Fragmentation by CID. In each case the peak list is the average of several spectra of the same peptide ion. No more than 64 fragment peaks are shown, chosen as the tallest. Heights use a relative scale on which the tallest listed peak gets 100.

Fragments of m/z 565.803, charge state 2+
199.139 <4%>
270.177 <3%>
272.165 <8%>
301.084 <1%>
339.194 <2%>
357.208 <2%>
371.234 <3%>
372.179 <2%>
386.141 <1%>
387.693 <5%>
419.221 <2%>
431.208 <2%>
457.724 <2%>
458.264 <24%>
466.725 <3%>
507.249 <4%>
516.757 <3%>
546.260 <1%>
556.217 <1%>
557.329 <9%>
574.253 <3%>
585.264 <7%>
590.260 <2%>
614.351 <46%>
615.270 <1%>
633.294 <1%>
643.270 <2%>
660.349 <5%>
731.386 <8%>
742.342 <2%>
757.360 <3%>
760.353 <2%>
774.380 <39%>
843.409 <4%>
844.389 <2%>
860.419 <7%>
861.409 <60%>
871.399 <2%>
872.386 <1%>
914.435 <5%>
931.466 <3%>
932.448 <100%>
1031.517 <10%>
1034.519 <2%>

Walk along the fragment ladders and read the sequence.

The neutral mass is 1129.591 Da for the 2+ precursor at m/z 565.803.

The y ions, taken from the C-terminus, build up from water plus a proton (19.018):
y2 272.165: +253.147 = possibly P + R
y3 371.234: +99.069 = V
y4 458.264: +87.030 = S
y5 557.329: +99.065 = V
y6 614.351: +57.022 = G
y ion 774.380: +160.029 = possibly C + G
y ion 861.409: +87.029 = S
y ion 932.448: +71.039 = A
y ion 1031.517: +99.069 = V
The whole peptide (MH+) lies 99.08 above the last y ion, matching V

b ladder, starting at 1.007 for a proton, read from the N-terminus:
b2 199.139: +198.132 = a gap consistent with V + V
b3 270.177: +71.038 = A
b4 357.208: +87.031 = S
b6 574.253: +217.045 = possibly C + N
b8 760.353: +186.100 = possibly S + V
Mass difference, last b ion to MH+ minus H2O: 352.24 = a stretch that the mass alone does not identify

Together the steps give VVAS<160.029>GVSV<253.147>, with each open stretch written as its mass.

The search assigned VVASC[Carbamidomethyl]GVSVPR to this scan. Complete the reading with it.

160.029 Da is C[Carbamidomethyl], whose residues add up to 160.031.
253.147 Da is PR, whose residues add up to 253.154.
Total: 1129.591 Da calculated, 1129.591 Da from the precursor.

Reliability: 99%
Peak annotations:
272.17,y2
371.23,y3
458.26,y4
557.33,y5
614.35,y6
774.38,y7
387.69,y7^2
861.41,y8
431.21,y8^2
932.45,y9
466.73,y9^2
1031.52,y10
199.14,b2
270.18,b3
357.21,b4
574.25,b6
760.35,b8
757.36,y7-NH3
844.39,y8-NH3
914.44,y9-H2O
457.72,y9-H2O^2
507.25,y10-H2O^2
339.19,b4-H2O
742.34,b8-H2O
546.26,a6